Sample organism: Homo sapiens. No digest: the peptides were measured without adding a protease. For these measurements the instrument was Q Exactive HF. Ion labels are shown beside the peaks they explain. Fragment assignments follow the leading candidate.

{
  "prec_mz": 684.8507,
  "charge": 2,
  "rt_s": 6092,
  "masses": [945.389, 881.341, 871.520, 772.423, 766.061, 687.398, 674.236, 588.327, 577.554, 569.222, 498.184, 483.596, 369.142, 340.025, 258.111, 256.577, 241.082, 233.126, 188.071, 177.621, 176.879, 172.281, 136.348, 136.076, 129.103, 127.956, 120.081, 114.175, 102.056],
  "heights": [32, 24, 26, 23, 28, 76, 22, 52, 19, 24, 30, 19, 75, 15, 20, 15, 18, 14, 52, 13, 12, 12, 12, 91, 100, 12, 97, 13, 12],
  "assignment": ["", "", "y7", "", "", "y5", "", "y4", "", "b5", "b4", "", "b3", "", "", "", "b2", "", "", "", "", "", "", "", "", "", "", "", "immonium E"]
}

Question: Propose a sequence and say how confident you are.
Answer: (pyro)-QEQEALVNRLW
Chance of being right: 0.99
Alternative assignments: -

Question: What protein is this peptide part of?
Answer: Coiled-coil domain-containing protein 6 (CCDC6, Q16204), residues 208 to 218.

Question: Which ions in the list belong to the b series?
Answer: b2, b3, b4 and b5.

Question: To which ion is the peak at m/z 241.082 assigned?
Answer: m/z: 241.082 | Ion: b2 | Description: the first 2 residues (QE), charge 1+

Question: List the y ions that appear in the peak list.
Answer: y4, y5 and y7.